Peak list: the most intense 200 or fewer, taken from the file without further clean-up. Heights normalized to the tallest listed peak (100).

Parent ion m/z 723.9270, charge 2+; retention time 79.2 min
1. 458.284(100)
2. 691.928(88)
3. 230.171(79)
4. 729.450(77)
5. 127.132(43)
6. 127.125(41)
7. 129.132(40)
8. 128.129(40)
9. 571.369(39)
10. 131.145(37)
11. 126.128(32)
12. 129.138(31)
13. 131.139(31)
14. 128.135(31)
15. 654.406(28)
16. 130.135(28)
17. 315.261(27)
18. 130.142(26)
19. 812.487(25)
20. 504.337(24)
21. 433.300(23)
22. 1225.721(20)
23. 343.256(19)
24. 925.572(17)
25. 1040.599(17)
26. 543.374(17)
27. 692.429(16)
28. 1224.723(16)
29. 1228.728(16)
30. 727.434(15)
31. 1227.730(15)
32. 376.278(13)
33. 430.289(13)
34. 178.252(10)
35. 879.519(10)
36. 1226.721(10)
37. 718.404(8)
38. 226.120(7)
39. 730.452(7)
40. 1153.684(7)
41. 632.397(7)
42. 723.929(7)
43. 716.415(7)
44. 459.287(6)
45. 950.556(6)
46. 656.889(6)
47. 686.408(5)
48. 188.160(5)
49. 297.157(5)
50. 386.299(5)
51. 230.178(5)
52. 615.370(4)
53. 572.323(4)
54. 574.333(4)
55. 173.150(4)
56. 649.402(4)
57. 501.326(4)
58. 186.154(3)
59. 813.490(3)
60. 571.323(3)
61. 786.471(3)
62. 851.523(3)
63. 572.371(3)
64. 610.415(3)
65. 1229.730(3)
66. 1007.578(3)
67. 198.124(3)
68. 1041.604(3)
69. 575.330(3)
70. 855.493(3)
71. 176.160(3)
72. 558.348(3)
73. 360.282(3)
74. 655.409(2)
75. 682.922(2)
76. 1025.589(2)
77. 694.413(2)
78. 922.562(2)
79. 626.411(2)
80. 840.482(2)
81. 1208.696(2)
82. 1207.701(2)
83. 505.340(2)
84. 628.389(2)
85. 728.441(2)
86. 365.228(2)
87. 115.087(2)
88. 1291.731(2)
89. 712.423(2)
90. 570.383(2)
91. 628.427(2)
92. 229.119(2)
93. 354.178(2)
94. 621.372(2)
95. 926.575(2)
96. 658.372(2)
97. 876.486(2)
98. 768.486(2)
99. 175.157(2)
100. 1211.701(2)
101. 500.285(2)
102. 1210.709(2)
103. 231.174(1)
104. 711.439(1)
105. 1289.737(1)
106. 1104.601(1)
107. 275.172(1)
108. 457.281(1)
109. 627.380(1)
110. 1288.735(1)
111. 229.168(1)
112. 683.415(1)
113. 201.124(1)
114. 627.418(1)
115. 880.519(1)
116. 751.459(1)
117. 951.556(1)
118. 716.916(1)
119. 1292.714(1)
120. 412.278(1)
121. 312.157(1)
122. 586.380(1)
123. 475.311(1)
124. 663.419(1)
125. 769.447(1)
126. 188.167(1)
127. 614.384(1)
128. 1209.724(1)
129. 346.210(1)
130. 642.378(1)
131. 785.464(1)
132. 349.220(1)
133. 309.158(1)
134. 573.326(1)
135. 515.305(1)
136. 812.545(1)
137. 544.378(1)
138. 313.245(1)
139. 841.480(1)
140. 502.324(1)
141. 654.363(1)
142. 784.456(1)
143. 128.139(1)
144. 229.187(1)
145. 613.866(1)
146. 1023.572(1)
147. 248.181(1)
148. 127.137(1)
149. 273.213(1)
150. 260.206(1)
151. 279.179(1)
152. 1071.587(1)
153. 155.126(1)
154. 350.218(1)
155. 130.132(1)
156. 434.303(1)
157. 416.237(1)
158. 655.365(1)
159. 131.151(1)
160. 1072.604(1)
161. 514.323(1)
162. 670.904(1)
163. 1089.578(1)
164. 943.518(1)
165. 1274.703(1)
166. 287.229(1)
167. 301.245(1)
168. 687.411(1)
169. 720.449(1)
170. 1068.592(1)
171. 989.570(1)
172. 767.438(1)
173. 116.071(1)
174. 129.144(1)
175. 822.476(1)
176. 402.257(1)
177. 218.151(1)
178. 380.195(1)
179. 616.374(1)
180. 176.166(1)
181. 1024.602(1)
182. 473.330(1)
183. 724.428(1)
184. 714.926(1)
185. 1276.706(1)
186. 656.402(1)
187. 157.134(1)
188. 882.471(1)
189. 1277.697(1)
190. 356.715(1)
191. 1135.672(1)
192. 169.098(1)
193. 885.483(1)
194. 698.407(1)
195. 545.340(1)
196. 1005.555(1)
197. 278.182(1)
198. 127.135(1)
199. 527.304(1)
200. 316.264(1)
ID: [TMT6plex]-IDLM[Oxidation]PQAGK[TMT6plex]
Probability: 99%
Modifications: a TMT 6/10/11-plex tag on the N-terminus, oxidation on M4 and a TMT 6/10/11-plex tag on K9
Monoisotopic mass: 1445.8318 Da
Precursor error: +5.3 ppm
Matched intensity: 78%
Bond coverage: 8 of 8
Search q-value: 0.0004
Precursor neutral mass: 1445.839 Da
Annotated peaks:
- b_2, 458.284
- precursor-CH4SO^2, 691.928
- tag ion, 230.171
- y_5, 729.450
- reporter ion, 127.132
- reporter ion, 127.125
- reporter ion, 129.132
- reporter ion, 128.129
- b_3, 571.369
- reporter ion, 131.145
- reporter ion, 126.128
- reporter ion, 129.138
- reporter ion, 131.139
- reporter ion, 128.135
- b_4-CH4SO, 654.406
- reporter ion, 130.135
- a_1, 315.261
- reporter ion, 130.142
- y_6-CH4SO, 812.487
- y_3, 504.337
- y_2, 433.300
- b_1, 343.256
- y_7-CH4SO, 925.572
- y_8-CH4SO, 1040.599
- a_3, 543.374
- precursor-CH4SO^2 13C, 692.429
- y_1, 376.278
- a_2, 430.289
- b_6-CH4SO, 879.519
- b_4, 718.404
- PQ internal, 226.120
- y_5 13C, 730.452
- y_4, 632.397
- precursor^2, 723.929
- b_2 13C, 459.287
- b_7-CH4SO, 950.556
- PQA internal, 297.157
- y_4-NH3, 615.370
- y_6-CH4SO 13C, 813.490
- b_3 13C, 572.371
- b_8-CH4SO, 1007.578
- PQ-CO internal, 198.124
- y_8-CH4SO 13C, 1041.604
- b_4-CH4SO 13C, 655.409
- y_3 13C, 505.340
- y_5^2, 365.228
- y_5-NH3, 712.423
- DL internal, 229.119
- PQAG internal, 354.178
- y_7-CH4SO 13C, 926.575
- y_6, 876.486
- tag ion 13C, 231.174
- y_8, 1104.601
- DL-CO internal, 201.124
- b_6-CH4SO 13C, 880.519
- b_5-CH4SO, 751.459
- b_7-CH4SO 13C, 951.556
- y_4-H2O, 614.384
- a_3 13C, 544.378
- reporter ion, 128.139
- reporter ion, 127.137
- reporter ion, 130.132
- y_2 13C, 434.303
- reporter ion, 131.151
- b_6, 943.518
- y_7, 989.570
- reporter ion, 129.144
- y_4-NH3 13C, 616.374
- precursor^2 13C, 724.428
- precursor-H2O^2, 714.926
- y_5-NH3^2, 356.715
- reporter ion, 127.135
- a_1 13C, 316.264

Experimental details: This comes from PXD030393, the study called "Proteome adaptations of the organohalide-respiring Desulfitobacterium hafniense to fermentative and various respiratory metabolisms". In terms of species, the sample is from Desulfitobacterium hafniense DCB-2. Conditions of this sample: strain: DCB-2; material: cells; extract: OFF-Gel peptide fraction; fraction: 06. Digest: trypsin. Instrument: Orbitrap Fusion Lumos; fragmentation: HCD.